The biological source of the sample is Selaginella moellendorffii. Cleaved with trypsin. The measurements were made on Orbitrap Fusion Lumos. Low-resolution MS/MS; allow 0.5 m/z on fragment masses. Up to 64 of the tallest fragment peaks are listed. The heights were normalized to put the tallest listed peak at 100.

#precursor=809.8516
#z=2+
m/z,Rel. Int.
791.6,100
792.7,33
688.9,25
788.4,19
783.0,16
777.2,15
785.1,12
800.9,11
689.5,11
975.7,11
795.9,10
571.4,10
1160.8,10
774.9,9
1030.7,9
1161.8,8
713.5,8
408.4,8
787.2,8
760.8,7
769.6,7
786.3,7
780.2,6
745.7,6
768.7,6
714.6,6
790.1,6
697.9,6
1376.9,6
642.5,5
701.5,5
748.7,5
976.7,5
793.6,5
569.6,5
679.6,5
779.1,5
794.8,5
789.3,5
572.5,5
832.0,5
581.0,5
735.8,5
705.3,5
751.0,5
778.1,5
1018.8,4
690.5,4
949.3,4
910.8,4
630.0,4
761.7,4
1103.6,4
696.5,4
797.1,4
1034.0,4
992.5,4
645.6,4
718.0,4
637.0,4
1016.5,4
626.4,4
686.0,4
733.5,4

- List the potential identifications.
  EISEGQDM[Oxidation]AAYSSSK
Certainty: very high, 99%
Next best: n/a

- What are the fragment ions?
  y4 = 408.4; y5 = 571.4; y6 = 642.5; y7 = 713.5; y9 = 975.7; y10 = 1103.6; y11 = 1160.8; y11^2 = 581.0; y12^2 = 645.6; y13 = 1376.9; y13^2 = 688.9; y7-17 = 696.5; b6-18 = 626.4; b10-18 = 1030.7; precursor-18^2 = 800.9; y5+i = 572.5; y9+i = 976.7; y11+i = 1161.8